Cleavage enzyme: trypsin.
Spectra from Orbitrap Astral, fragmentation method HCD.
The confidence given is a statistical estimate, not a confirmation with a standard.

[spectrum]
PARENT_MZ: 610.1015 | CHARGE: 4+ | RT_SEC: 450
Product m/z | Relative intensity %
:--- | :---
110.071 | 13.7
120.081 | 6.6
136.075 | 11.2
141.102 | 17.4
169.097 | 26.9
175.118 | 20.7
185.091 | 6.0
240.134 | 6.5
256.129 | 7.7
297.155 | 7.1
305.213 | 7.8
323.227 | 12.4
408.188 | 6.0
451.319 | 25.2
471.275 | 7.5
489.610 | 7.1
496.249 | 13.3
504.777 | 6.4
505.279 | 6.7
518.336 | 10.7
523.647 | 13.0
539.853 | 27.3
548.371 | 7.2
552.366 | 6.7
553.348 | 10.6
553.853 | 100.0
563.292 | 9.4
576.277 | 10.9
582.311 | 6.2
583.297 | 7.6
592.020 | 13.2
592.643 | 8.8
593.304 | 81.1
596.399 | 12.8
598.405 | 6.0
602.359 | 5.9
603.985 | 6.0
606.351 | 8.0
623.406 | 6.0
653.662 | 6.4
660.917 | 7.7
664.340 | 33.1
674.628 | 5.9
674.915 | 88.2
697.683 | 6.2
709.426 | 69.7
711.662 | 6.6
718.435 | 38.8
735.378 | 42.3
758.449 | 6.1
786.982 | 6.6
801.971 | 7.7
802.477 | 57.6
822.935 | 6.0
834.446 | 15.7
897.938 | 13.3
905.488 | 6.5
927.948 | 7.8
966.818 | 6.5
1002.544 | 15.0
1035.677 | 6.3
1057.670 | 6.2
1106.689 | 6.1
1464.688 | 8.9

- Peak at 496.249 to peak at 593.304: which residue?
  The gap comes to 97.055. The residue that fits is proline (P), residue mass 97.053.

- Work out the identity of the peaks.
  Imm-Y = 136.075; int(PA-CO) = 141.102; int(PA) = 169.097; y1 = 175.118; int(SP) = 185.091; int(PAA) = 240.134; int(SPA) = 256.129; y5++ = 297.155; tag ion = 305.213; y3-NH3 = 408.188; y4 = 496.249; b7++ = 518.336; b8++ = 553.853; y5-NH3 = 576.277; y5 = 593.304; y6 = 664.340; b10++ = 674.915; b11-H2O++ = 709.426; b11++ = 718.435; y7 = 735.378; b12-NH3++ = 758.449; b13++ = 802.477; y8 = 834.446; y9 = 905.488; y10 = 1002.544; b7 = 1035.677; b8 = 1106.689

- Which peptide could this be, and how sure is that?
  {"(tmtpro)-VRPLPPAAIESPAVAAPAYSR": "99%"}

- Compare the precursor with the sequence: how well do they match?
  That is an error of -1.8 ppm, since the calculated m/z is 610.1026.

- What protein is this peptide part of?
  Heat shock protein beta-1 (HSPB1, P04792), residues 55 to 75.

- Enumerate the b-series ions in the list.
  b7, b8, b10, b11 and b13.

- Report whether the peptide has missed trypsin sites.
  Zero missed sites.